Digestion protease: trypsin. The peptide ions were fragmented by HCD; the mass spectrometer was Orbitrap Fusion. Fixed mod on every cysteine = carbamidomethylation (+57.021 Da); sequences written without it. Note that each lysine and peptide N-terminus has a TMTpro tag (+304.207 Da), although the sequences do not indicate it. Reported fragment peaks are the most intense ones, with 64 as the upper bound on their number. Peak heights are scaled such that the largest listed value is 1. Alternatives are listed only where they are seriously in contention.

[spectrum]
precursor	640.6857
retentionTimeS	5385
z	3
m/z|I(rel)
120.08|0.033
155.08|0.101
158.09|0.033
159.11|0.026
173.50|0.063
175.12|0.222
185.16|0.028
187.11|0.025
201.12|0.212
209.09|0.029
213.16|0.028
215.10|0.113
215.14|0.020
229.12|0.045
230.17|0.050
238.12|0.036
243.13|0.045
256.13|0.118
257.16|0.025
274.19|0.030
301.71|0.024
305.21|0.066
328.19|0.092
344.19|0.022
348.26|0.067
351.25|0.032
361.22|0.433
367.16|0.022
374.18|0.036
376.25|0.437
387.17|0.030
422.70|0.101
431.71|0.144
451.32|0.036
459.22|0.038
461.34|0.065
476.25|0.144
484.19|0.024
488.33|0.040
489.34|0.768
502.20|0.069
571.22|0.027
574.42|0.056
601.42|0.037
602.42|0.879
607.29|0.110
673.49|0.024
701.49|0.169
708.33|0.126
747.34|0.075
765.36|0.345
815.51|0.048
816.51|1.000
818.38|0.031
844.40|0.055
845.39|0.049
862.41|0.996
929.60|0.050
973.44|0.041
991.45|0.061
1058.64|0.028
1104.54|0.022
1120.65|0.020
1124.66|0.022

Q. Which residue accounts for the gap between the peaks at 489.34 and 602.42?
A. The gap comes to 113.08. The residue that fits is leucine or isoleucine (L/I), residue mass 113.08.

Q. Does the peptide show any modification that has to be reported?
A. The answer is no.

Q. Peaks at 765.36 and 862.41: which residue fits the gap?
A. The gap equals 97.05 and corresponds to proline (P), which has a residue mass of 97.05.

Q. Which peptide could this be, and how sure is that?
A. {"AILVDLEPGTMDSVR": "99%"}

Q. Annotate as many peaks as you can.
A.
int PG: 155.08
y1-NH3: 158.09
int SV-CO: 159.11
y1: 175.12
int LV-CO: 185.16
int SV: 187.11
int DL-CO: 201.12
int LV: 213.16
int VD: 215.10
int LE-CO: 215.14
int DL: 229.12
int PGT-H2O: 238.12
int LE: 243.13
int PGT: 256.13
y2-NH3: 257.16
y2: 274.19
whole tag: 305.21
int LVD: 328.19
y3-NH3: 344.19
a1: 348.26
y3: 361.22
y7-H2O++: 374.18
b1: 376.25
int PGTM: 387.17
y8-H2O++: 422.70
y8++: 431.71
y4-NH3: 459.22
a2: 461.34
y4: 476.25
b2: 489.34
int PGTMD: 502.20
a3: 574.42
b3: 602.42
y5: 607.29
a4: 673.49
b4: 701.49
y6: 708.33
y7-H2O: 747.34
y7: 765.36
b5: 816.51
y8-H2O: 844.40
y8-NH3: 845.39
y8: 862.41
b6: 929.60
y9-H2O: 973.44
y9: 991.45
b7: 1058.64
y10: 1104.54

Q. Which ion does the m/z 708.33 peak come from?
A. m/z 708.33, ion y6, the last 6 residues (TMDSVR), charge 1+.

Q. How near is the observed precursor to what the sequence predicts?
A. Calc. m/z 640.6859, error -0.3 ppm.

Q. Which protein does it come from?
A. Tubulin beta-3 chain (Tubb3, Q4QRB4), residues 63 to 77 (other genes whose proteins hold it: 3).